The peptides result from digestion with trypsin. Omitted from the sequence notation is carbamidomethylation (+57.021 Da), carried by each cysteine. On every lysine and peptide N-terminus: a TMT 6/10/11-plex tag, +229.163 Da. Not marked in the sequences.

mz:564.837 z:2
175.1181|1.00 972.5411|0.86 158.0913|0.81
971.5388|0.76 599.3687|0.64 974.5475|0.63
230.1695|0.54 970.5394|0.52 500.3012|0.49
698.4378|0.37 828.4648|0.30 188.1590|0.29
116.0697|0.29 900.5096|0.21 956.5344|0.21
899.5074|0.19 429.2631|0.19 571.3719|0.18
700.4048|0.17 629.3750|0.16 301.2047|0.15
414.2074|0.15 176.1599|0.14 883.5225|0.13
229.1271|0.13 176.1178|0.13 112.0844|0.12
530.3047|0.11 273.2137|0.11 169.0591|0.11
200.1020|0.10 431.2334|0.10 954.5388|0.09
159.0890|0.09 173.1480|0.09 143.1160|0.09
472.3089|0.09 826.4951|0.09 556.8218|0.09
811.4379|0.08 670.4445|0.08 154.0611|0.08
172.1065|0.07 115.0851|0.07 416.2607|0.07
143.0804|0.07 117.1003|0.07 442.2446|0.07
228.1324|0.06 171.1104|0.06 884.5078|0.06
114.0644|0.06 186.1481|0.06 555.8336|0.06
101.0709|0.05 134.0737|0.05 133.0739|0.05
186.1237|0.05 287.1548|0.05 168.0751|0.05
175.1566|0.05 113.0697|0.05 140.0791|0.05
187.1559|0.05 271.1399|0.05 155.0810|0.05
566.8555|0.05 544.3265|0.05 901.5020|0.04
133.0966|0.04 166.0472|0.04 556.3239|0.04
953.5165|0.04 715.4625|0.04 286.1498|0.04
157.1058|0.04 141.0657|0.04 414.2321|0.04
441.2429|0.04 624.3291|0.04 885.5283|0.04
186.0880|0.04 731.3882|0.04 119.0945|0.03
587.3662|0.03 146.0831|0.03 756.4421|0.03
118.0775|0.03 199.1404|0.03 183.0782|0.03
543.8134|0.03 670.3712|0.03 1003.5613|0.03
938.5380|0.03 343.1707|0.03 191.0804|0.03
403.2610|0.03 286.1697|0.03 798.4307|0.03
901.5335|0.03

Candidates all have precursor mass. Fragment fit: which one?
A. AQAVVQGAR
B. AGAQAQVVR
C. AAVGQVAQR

Option A. Match counts for b and y ions: 13 for A, 6 for B and 5 for C.

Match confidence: 99%
Fragment assignments:
imm Q	101.0709
internal-AV-CO	143.1160
y1-H2O	157.1058
y1-NH3	158.0913
internal-AV	171.1104
internal-QA-CO	172.1065
y1	175.1181
internal-QG	186.0880
internal-QA	200.1020
internal-VQ	228.1324
y2-NH3	229.1271
tag ion	230.1695
a1	273.2137
y3-NH3	286.1498
b1	301.2047
y4-NH3	414.2074
b2	429.2631
y4	431.2334
a3	472.3089
b3	500.3012
y5	530.3047
precursor-H2O++	555.8336
precursor-NH3++	556.3239
a4	571.3719
b4	599.3687
y6	629.3750
a5	670.4445
b5	698.4378
y7	700.4048
y8-NH3	811.4379
b6	826.4951
y8	828.4648
b7	883.5225